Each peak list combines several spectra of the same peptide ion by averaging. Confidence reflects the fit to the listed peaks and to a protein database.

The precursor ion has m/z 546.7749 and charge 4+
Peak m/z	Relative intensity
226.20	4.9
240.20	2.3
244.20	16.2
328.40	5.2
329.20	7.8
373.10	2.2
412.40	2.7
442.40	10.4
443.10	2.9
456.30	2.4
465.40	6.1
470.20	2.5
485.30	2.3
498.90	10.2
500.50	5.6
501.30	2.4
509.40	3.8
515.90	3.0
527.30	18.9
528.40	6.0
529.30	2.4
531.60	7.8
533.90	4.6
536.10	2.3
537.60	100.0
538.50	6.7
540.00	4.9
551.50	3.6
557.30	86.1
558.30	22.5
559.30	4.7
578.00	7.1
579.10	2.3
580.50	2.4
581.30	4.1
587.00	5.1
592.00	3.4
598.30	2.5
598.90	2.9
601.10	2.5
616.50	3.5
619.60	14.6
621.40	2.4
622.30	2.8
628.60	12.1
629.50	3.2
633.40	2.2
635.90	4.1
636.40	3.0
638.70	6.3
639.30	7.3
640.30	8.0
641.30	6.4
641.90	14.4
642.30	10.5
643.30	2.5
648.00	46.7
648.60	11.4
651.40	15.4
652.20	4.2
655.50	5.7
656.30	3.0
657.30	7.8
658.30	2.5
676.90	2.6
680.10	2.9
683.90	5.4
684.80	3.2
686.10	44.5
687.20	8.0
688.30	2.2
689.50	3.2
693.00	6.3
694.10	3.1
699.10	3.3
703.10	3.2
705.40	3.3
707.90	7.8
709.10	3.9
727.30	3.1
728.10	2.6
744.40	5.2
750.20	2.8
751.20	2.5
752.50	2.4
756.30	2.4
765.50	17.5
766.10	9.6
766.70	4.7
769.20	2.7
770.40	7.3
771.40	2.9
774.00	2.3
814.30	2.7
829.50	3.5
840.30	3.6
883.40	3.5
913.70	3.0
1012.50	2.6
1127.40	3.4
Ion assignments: [(244.20, "y2"), (329.20, "b3"), (442.40, "y8++ or b4"), (470.20, "y4"), (527.30, "y5"), (528.40, "y5 M+1"), (557.30, "b5"), (558.30, "b5 M+1"), (619.60, "y17+++ or y12-H2O++"), (628.60, "y12++"), (648.00, "b18+++"), (651.40, "b12++"), (655.50, "y6"), (686.10, "y13++"), (765.50, "b14++"), (770.40, "y7"), (771.40, "y7 M+1")]
Best match: GRDLDEKDTAAELDKGPEPK - near certain
Calculated mass: 2183.0706 Da
Intensity explained: 43%
Bonds covered: 10 of 19
Stretches of unproven order: G1-D3, L4-D5, E6-K7, T9-E12, P17-E18, P19-K20

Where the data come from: Sample: Rattus norvegicus. Fragmentation = CID. Fragments were measured at unit resolution, so match them within 0.5 m/z.